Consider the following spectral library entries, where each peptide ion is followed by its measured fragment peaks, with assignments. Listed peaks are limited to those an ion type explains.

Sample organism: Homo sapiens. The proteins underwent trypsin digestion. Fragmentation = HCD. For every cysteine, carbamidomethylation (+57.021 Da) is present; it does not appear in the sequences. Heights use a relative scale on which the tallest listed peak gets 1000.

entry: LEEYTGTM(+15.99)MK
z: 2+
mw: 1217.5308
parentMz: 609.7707
Mz: [1105.455, 976.413, 912.411, 847.369, 684.304, 620.305, 583.258, 526.243, 425.194, 372.177, 278.154, 265.121, 259.094, 243.134, 215.139, 147.113, 136.076, 130.086, 129.102, 102.055]
ab: [216, 604, 307, 395, 589, 173, 418, 100, 129, 309, 97, 108, 81, 861, 1000, 111, 204, 101, 195, 186]
label: ["y9", "y8", "y8-CH4SO", "y7", "y6", "y6-CH4SO", "y5", "y4", "y3", "b3", "y2", "int YT", "int EE", "b2", "a2", "y1", "immonium Y", "y1-NH3", "y1-H2O", "immonium E"]
ID confidence: 0.90
Alternatives: LEEYTGTMM(+15.99)K 0.10